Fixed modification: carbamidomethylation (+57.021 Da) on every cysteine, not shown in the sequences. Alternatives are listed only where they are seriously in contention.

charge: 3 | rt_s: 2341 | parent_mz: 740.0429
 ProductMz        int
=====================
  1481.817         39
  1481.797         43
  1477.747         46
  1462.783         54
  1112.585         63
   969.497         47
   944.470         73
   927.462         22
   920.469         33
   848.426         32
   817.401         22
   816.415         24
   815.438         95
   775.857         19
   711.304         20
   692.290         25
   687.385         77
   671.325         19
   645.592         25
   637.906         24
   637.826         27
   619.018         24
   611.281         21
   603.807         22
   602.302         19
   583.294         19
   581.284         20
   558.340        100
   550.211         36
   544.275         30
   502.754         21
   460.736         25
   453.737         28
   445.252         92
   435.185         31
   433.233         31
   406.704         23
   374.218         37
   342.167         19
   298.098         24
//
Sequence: LKQDADNAIAAYEQELAQAR
Confidence: 0.90
PTMs: none; Explained intensity: 47%; Bond coverage: 8 of 19; From protein: ATP synthase subunit b (atpF, Q57EX8); Organism: Brucella abortus; Neutral mass: 2217.107 Da; Residues the ladder does not order: L1-D6, N7-I9, A10-Y12, Q18-R20
Annotation: 374.22 y3; 445.25 y4; 558.34 y5; 687.39 y6; 815.44 y7; 944.47 y8; 671.33 b6; 969.50 b9; 637.83 b12++; 927.46 y8-NH3; 581.28 y10-NH3++; 435.19 internal-AAYE; 550.21 internal-YEQE

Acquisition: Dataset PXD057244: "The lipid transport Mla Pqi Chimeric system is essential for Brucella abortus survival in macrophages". Sample source (organism): Brucella abortus. Conditions of this sample: material: cell lysate; extract: Strep-tag affinity pull-down of MpcA (MagStrep XT beads). The enzyme used for digestion was trypsin. Source instrument: timsTOF Pro.